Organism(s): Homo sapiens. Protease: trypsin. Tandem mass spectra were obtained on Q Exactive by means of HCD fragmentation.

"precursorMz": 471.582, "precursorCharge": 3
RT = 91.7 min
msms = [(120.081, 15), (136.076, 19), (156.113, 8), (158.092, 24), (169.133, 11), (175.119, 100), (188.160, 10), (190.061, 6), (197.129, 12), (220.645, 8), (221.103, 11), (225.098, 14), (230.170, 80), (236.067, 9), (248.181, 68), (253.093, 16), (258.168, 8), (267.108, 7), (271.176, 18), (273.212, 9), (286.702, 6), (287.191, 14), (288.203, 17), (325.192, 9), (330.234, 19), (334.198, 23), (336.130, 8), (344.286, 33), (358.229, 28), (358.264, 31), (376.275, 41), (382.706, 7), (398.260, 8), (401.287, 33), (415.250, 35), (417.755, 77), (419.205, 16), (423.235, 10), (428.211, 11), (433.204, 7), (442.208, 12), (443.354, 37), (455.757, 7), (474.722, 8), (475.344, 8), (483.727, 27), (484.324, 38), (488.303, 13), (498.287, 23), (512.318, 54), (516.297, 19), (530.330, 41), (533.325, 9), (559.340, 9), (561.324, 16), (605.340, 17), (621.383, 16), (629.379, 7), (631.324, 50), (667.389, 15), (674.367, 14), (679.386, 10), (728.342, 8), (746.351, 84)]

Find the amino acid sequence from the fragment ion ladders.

At charge 3+, a precursor m/z of 471.582 gives a neutral mass of 1411.724 Da.

y series (read from the C-terminus; start 19.018, water plus a proton):
y1 175.119: +156.101 = R
y2 288.203: +113.084 = L/I
y3 401.287: +113.084 = L/I
y4 530.330: +129.043 = maybe E
y5 667.389: +137.059 = H
Gap between the last y ion and the whole peptide (MH+): 745.34 = a gap (residues unknown)

b ladder, read from the N-terminal end, beginning with a proton (1.007):
b1 287.191: +286.184 = G with the terminal +229.16
b2 358.229: +71.038 = A
b3 415.250: +57.021 = G
b4 516.297: +101.047 = T
b5 631.324: +115.027 = D
b6 746.351: +115.027 = D

Together the steps give (tmt)-GAGTDDH[129.043]LLR, with each open stretch written as its mass. Any L could be I.

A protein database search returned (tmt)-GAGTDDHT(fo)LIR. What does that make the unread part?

129.043 = T(fo) (calculated 129.043)
The whole peptide comes to 1411.726 Da, against 1411.724 measured.

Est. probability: 90%
Fragment annotation:
175.119,y1
746.351,b6
230.170,cleaved tag
512.318,y4-H2O
631.324,b5
530.330,y4
415.250,b3
401.287,y3
358.229,b2
158.092,y1-NH3
498.287,b4-H2O
334.198,y5++
516.297,b4
330.234,a2
271.176,y2-NH3
288.203,y2
253.093,internal DH
667.389,y5
287.191,b1
225.098,internal DH-CO
488.303,a4
442.208,b7++
325.192,y5-H2O++
728.342,b6-H2O
267.108,internal HT(fo)
433.204,b7-H2O++
382.706,y6-H2O++